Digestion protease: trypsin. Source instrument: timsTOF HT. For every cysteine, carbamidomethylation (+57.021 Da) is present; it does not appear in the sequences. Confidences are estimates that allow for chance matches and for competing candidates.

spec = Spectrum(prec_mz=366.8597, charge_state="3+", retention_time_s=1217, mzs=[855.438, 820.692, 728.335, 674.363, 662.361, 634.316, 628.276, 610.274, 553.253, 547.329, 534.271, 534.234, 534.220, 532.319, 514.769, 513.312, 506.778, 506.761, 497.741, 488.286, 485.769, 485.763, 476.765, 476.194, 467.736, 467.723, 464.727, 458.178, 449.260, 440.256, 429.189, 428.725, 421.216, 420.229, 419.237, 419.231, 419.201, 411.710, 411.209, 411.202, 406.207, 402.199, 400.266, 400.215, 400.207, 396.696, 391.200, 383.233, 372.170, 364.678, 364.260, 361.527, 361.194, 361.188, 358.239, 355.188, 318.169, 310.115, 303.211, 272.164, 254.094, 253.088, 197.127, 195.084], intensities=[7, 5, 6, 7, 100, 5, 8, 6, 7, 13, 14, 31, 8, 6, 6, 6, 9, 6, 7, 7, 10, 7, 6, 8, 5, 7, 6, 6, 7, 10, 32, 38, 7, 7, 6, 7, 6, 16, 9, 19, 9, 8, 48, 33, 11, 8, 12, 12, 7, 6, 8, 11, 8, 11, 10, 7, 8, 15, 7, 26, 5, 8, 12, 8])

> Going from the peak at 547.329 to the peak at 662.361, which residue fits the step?
The spacing of 115.032 matches aspartate (D), whose residue mass is 115.027.

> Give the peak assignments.
  303.211 y2+ +RK
  400.266 y3+ +P
  547.329 y4+ +F
  662.361 y5+ +D
  400.215 y6++ +H
  428.725 y7++ +G
  383.233 y3-NH3+
  419.201 b4-H2O+
  534.234 b5-H2O+
  467.736 b8-H2O++
  272.164 a3+
  361.188 prec-NH3+++
  310.115 internal GHD

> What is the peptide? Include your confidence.
ELGHDFPRK (firm, 99%)

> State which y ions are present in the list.
y2, y3, y4, y5, y6 and y7.

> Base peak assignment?
m/z 662.361 = y5+; the last 5 residues (DFPRK), charge 1+.